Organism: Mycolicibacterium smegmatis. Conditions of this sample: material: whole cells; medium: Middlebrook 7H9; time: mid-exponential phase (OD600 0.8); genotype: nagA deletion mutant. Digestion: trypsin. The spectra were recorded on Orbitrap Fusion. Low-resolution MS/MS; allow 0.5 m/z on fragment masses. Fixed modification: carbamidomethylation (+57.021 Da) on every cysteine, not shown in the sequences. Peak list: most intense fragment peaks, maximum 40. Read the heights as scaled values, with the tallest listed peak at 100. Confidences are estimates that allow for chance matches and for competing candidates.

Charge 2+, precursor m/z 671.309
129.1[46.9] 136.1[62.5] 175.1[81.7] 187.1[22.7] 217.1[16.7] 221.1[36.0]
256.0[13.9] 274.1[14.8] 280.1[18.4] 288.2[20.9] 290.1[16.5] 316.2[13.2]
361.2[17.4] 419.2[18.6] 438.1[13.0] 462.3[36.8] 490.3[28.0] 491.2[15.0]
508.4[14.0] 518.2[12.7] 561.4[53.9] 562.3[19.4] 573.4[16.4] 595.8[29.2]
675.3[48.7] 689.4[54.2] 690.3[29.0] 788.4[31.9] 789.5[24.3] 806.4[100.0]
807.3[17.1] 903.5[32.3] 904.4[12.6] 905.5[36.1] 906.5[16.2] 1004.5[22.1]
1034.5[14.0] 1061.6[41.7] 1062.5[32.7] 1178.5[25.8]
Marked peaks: 175.1 = y1, 221.1 = b2, 280.1 = a3, 290.1 = b3-H2O or y2, 361.2 = y3, 419.2 = b4-H2O, 462.3 = y4, 518.2 = b5-H2O, 561.4 = y5, 562.3 = y5 13C, 675.3 = y6, 806.4 = y7, 807.3 = y7 13C, 905.5 = y8, 906.5 = y8 13C, 1034.5 = y9, 1178.5 = y11
Ranking:
- YGSEVMNVTADR [confident, 99%]
Elemental formula: C55H88N16O21S | Theoretical neutral mass: 1340.6031 Da | Intensity explained: 48% | Bonds covered: 10 of 11 | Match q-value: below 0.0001 | Source protein: Modulator of DNA gyrase (MSMEG_4464, A0R0P9) | Protein positions: 302-313 | Organism: Mycolicibacterium smegmatis | Order not shown by the fragments: A10-D11